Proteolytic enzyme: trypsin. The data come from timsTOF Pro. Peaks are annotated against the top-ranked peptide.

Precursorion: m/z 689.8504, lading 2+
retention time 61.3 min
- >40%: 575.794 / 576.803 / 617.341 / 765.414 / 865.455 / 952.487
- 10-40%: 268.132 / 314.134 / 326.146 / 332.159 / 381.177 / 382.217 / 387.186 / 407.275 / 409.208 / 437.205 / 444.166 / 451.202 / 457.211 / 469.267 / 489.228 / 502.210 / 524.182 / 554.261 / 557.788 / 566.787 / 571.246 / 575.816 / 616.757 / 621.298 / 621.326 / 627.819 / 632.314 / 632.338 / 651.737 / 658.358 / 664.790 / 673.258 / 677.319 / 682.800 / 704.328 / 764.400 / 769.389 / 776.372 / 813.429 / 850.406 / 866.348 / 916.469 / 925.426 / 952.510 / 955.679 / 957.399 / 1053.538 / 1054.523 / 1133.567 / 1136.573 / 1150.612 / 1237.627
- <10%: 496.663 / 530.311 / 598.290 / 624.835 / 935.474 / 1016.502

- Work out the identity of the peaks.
  y5 (530.311) | y6 (617.341) | y7 (764.400) | y8 (865.455) | y9 (952.487) | y10 (1053.538) | y11^2 (575.794) | y9-NH3 (935.474) | y11-NH3 (1133.567) | y11-H2O^2 (566.787) | b4-H2O (409.208) | internal-DPT (314.134) | internal-PTST (387.186) | internal-TSTF (437.205)

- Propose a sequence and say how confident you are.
  LDPTSTFSGVAQR, 99%

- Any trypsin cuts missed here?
  It has none.

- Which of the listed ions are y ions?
  y5, y6, y7, y8, y9, y10 and y11.